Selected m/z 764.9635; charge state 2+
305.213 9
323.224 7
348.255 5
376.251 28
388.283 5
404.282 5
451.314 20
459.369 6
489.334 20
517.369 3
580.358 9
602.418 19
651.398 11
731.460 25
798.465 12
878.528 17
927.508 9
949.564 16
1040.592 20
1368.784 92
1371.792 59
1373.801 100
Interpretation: (+304.21)-AILEFAEK(+304.21) (very strong, 99%)
Modifications: a TMTpro tag on the N-terminus and a TMTpro tag on K8 | Elemental formula: C59[13C]14H119N11[15N]4O19 | Intensity explained: 44% | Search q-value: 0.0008 | Protein: Tyrosine-protein phosphatase non-receptor type 9 (PTPN9, P43378) | Protein positions: 570-577 | Stretches of unproven order: none
Ions assigned: whole tag at 305.21; a1 at 348.26; b1 at 376.25; y1 at 451.31; b2 at 489.33; y2 at 580.36; b3 at 602.42; y3 at 651.40; b4 at 731.46; y4 at 798.47; b5 at 878.53; y5 at 927.51; b6 at 949.56; y6 at 1040.59

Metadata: organism=Homo sapiens. The study asks how cancer-associated fibroblasts make EML4-ALK-driven non-small cell lung cancer cells resistant to ALK kinase inhibitors. Cell-type-specific labelling with amino acid precursors (CTAP) was combined with TMTpro 16-plex expression proteomics to compare cancer cells in monoculture and in coculture with fibroblasts, treated with vehicle (DMSO) or an ALK inhibitor, with 4 replicates each. All runs here are high-pH fractions of one multiplexed pool. Peptides were generated by digestion with trypsin. Measurements were performed with Q Exactive as the instrument.